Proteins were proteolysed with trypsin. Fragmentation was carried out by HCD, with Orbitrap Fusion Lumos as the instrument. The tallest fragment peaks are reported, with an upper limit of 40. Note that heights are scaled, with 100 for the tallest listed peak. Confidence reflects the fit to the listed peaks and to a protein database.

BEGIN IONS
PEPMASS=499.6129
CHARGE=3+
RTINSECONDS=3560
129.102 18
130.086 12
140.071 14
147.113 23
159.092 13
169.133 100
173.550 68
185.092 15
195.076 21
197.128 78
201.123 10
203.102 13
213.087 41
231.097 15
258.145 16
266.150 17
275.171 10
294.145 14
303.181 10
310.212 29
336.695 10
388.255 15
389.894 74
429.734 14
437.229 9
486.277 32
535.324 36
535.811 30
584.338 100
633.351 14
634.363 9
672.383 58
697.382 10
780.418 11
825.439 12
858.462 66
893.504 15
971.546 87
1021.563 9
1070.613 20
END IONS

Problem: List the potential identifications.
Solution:
1. ETVPVLWHFLQK | 99%

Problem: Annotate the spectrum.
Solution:
129.102 → y1-H2O
130.086 → y1-NH3
147.113 → y1
159.092 → imm(W)
169.133 → int. VP-CO
197.128 → int. VP
201.123 → int. TV
203.102 → a2
213.087 → b2-H2O
231.097 → b2
258.145 → y2-NH3
275.171 → y2
310.212 → int. PVL
336.695 → y5²⁺
388.255 → y3
389.894 → y9³⁺
429.734 → y6²⁺
437.229 → int. LWH
486.277 → y7²⁺
535.324 → y4
535.811 → y8²⁺
584.338 → y9²⁺
633.351 → int. PVLWH
672.383 → y5
780.418 → int. PVLWHF
858.462 → y6
971.546 → y7
1070.613 → y8